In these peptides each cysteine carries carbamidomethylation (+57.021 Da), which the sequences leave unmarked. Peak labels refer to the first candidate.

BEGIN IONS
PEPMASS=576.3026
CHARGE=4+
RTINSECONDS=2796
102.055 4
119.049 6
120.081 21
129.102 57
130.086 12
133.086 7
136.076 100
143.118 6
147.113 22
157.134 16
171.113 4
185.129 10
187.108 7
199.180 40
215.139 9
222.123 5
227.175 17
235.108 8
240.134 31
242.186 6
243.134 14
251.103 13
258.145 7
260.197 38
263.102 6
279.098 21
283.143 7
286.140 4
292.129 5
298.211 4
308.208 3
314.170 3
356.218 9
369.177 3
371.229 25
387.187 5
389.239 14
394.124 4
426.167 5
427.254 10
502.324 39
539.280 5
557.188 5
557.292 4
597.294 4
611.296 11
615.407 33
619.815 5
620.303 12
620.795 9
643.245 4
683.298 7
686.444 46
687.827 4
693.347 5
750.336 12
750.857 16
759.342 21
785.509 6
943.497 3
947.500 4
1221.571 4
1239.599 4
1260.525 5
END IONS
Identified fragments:
mz,ion
147.113,y1+ +K
260.197,y2+ +L
389.239,y3+ +E
502.324,y4+ +I
615.407,y5+ +L
308.208,y5++
686.444,y6+ +A
785.509,y7+ +V
258.145,b2+ +EK
387.187,b3+ +E
557.292,b5+ +GI
1239.599,b10+
620.303,b10++
759.342,b12++ +YD
129.102,y1-H2O+
130.086,y1-NH3+
242.186,y2-H2O+
371.229,y3-H2O+
240.134,b2-H2O+
369.177,b3-H2O+
539.280,b5-H2O+
1221.571,b10-H2O+
611.296,b10-H2O++
750.336,b12-H2O++
102.055,a1+
143.118,internal GI-CO
157.134,internal AL-CO
171.113,internal GI
185.129,internal AL
199.180,internal LI-CO
215.139,internal IE-CO
227.175,internal LI
243.134,internal IE
251.103,internal YD-CO
279.098,internal YD
286.140,internal DVA
298.211,internal ALI
356.218,internal LIE
394.124,internal DYD
426.167,internal FYD
427.254,internal ALIE
557.188,internal YDYD
120.081,immonium F
136.076,immonium Y
Putative IDs:
- EKEGIKEFYDYDVALIELK - firm
Mods: none
Elemental formula: C107H164N22O34
Error: +1.4 ppm
Bond coverage: 11 of 18
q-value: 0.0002
Precursor neutral mass: 2301.181 Da
Order not fixed by the main ion series: E1-K2, G4-I5, K6-D10, Y11-D12

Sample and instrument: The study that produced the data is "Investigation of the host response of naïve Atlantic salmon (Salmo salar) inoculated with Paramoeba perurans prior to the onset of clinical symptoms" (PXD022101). Organism: Salmo salar. The protein sample was treated with trypsin for digestion. For these measurements the instrument was Q Exactive and fragmentation was done by HCD.